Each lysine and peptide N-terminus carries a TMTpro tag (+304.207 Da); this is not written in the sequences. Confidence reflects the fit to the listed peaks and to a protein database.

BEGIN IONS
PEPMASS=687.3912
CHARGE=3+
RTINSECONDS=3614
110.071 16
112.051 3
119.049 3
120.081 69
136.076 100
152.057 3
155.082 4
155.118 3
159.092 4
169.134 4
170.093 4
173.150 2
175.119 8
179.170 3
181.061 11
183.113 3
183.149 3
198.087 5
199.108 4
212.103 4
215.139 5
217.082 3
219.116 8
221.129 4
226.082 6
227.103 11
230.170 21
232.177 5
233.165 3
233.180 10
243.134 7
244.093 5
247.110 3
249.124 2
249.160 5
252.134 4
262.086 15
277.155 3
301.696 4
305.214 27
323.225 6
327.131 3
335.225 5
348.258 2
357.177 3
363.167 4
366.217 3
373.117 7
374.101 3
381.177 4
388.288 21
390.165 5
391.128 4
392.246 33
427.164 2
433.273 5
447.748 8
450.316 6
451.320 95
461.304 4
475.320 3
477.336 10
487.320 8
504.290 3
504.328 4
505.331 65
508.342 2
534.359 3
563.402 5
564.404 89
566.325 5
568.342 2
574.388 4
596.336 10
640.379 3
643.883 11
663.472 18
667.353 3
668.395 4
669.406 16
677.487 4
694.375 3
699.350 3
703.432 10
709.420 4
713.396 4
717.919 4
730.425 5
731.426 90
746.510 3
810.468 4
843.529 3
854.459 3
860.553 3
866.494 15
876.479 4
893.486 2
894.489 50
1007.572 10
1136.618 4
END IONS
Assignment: SLPEYLENM(+15.99)VIK
Confidence: almost certain, 99%
Modified residues: oxidation on M9; Elemental formula: C81[13C]14H156N16[15N]4O27S; Share of listed intensity explained: 65%; Bond coverage: 9 of 11; Source protein: THO complex subunit 1 (THOC1, Q96FV9); Precursor neutral mass: 2059.152 Da
Ion assignments:
imm(Y) 136.076
PE-CO internal 199.108
LE-CO internal 215.139
M(+15.99)V-CO internal 219.116
EN-H2O internal 226.082
PE internal 227.103
LE internal 243.134
EN internal 244.093
M(+15.99)V internal 247.110
YL-CO internal 249.160
NM(+15.99) internal 262.086
YL internal 277.155
intact tag 305.214
LEN internal 357.177
ENM(+15.99)-H2O internal 373.117
PEY internal 390.165
ENM(+15.99) internal 391.128
b1 392.246
y1 451.320
a2 477.336
b2-H2O 487.320
b2 505.331
y2 564.404
a3 574.388
y3 663.472
a4 703.432
b4 731.426
y4-CH4SO 746.510
y5-CH4SO 860.553
a5 866.494
b5-H2O 876.479
b5 894.489
b6 1007.572
b7 1136.618

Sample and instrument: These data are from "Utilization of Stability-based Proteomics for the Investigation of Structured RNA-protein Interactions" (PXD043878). Sample species: Homo sapiens. Conditions of this sample: strain: LNCaP; material: nuclear lysate. The sample was digested using trypsin. Data were collected with HCD fragmentation on Orbitrap Exploris 480.